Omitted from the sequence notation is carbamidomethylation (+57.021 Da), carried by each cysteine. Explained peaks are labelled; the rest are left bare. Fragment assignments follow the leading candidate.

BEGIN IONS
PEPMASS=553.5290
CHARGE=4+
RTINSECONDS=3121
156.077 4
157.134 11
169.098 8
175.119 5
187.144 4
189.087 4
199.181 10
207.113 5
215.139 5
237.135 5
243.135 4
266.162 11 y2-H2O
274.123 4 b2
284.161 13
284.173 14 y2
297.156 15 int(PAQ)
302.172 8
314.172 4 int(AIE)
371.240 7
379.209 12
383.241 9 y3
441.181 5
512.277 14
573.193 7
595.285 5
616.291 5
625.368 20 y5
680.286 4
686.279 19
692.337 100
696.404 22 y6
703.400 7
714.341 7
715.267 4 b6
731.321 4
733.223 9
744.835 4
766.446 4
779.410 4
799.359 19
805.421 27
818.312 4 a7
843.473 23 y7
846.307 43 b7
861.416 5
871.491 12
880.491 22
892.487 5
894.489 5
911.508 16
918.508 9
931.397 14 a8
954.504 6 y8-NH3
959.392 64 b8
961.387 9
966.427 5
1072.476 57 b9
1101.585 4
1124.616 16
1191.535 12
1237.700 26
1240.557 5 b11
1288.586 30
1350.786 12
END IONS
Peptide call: ICSGCHMILPAQFAIEVHK
Reliability: 99%
Modifications: only the fixed ones; Calculated mass: 2210.0799 Da; Error: +3.2 ppm; Matched intensity: 37%; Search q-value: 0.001; Neutral mass: 2210.087 Da; Termini: one end was not made by the enzyme; Stretches of unproven order: I1-C2, S3-H6, P10-A11, I15-E16, H18-K19

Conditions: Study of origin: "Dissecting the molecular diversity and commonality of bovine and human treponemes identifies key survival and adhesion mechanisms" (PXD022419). Sample conditions: organism: Treponema phagedenis; material: cell pellet. Digestion protease: trypsin. Run on Q Exactive.